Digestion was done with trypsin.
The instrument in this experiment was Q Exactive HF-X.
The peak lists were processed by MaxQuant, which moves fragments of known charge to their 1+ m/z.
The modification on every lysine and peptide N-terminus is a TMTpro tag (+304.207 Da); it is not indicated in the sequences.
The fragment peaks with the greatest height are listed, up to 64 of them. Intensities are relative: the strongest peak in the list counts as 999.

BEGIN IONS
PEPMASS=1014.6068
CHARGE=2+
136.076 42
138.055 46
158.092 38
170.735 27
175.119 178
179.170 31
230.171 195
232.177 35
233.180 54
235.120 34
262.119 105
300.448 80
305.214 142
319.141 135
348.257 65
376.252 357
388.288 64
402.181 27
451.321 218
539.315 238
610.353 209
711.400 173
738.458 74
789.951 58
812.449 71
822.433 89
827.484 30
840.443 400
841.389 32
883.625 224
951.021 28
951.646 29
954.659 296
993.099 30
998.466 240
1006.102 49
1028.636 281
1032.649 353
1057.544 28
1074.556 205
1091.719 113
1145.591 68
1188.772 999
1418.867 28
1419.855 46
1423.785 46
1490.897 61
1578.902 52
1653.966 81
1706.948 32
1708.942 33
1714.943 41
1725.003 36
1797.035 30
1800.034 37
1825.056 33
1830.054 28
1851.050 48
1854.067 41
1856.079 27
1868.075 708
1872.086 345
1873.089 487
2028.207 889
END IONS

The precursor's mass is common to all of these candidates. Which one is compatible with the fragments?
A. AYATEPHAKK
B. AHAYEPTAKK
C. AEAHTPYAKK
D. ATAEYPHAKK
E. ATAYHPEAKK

Pick A, AYATEPHAKK. Compare the matched b and y ions: 13 for A, 6 for B, 6 for C, 9 for D and 7 for E.

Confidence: 99%
Assignments:
y(5): 1188.772
precursor: 2028.207
b(5): 840.443
b(1): 376.252
y(3): 954.659
b(2): 539.315
y(2): 883.625
y(1): 451.321
b(3): 610.353
b(7): 1074.556
b(4): 711.400
cleaved tag: 305.214
y(4): 1091.719
b(5)-H2O: 822.433
int PHAK: 738.458
a(5): 812.449
b(8): 1145.591
a(1): 348.257
precursor-NH3++: 1006.102
immonium Y: 136.076
int PH: 235.120
y(7): 1418.867